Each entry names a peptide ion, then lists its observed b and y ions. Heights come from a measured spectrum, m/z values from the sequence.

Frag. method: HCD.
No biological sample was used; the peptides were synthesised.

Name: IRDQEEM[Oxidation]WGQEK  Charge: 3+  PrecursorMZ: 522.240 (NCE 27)
147.113 <9%> = y1
257.143 <1%> = b4++
270.192 <6%> = b2
276.155 <10%> = y2
321.664 <7%> = b5++
324.161 <7%> = y5++
385.219 <7%> = b3
386.185 <16%> = b6++
397.679 <15%> = y6++
404.214 <5%> = y3
459.703 <13%> = b7++
461.235 <73%> = y4
513.278 <31%> = b4
581.253 <1%> = b9++
642.321 <45%> = b5
647.315 <100%> = y5
709.804 <1%> = b11++
726.315 <6%> = y11++
771.363 <44%> = b6
794.350 <36%> = y6
918.399 <29%> = b7
923.393 <8%> = y7

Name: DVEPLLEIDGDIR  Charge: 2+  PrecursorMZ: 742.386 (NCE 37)
175.119 <38%> = y1
215.103 <28%> = b2
288.203 <100%> = y2
460.251 <30%> = y4
575.278 <13%> = y5
688.362 <19%> = y6
817.405 <37%> = y7
930.489 <38%> = y8
1043.573 <13%> = y9
1140.626 <35%> = y10

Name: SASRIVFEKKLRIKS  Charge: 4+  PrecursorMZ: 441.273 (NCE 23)
106.050 <7%> = y1
159.076 <12%> = b2
201.608 <1%> = b4++
234.145 <1%> = y2
258.150 <2%> = b5++
291.540 <2%> = y7+++
307.685 <6%> = b6++
372.758 <3%> = y6++
383.577 <7%> = y9+++
416.599 <2%> = y10+++
454.294 <1%> = y11+++
501.327 <7%> = y8++
506.328 <2%> = y12+++
515.294 <9%> = b5
535.338 <100%> = y13+++
553.014 <8%> = b14+++
559.017 <44%> = y14+++
574.861 <32%> = y9++
614.362 <5%> = b6
624.395 <3%> = y10++
744.509 <1%> = y6
761.430 <1%> = b7

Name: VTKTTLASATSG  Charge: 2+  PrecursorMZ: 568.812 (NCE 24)
163.071 <100%> = y2
201.123 <21%> = b2
264.119 <61%> = y3
329.218 <6%> = b3
335.156 <14%> = y4
358.221 <1%> = b7++
401.737 <10%> = b8++
422.188 <30%> = y5
430.266 <5%> = b4
437.256 <25%> = b9++
468.753 <1%> = y10++
487.779 <62%> = b10++
493.225 <26%> = y6
519.277 <5%> = y11++
531.295 <21%> = b11++
606.309 <7%> = y7
644.398 <28%> = b6
707.357 <2%> = y8
715.435 <43%> = b7
802.467 <23%> = b8
808.405 <4%> = y9
873.504 <46%> = b9
936.500 <16%> = y10
974.552 <44%> = b10
1037.547 <7%> = y11

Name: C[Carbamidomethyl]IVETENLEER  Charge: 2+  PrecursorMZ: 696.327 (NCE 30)
175.119 <11%> = y1
274.122 <64%> = b2
304.162 <6%> = y2
373.190 <17%> = b3
433.204 <6%> = y3
502.233 <3%> = b4
546.288 <13%> = y4
660.331 <18%> = y5
789.374 <14%> = y6
890.421 <39%> = y7
1019.464 <64%> = y8
1118.532 <100%> = y9

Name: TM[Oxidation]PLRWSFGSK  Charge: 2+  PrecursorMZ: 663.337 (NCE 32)
147.113 <24%> = y1
234.145 <17%> = y2
249.090 <34%> = b2
291.166 <22%> = y3
346.143 <1%> = b3
401.207 <5%> = b6++
438.235 <10%> = y4
525.267 <6%> = y5
539.296 <77%> = y9++
590.284 <1%> = b10++
612.813 <8%> = y10++
615.328 <4%> = b5
711.346 <6%> = y6
801.408 <2%> = b6
867.447 <7%> = y7
888.440 <4%> = b7
980.531 <4%> = y8
1035.508 <7%> = b8
1077.584 <100%> = y9
1092.530 <5%> = b9
1179.562 <5%> = b10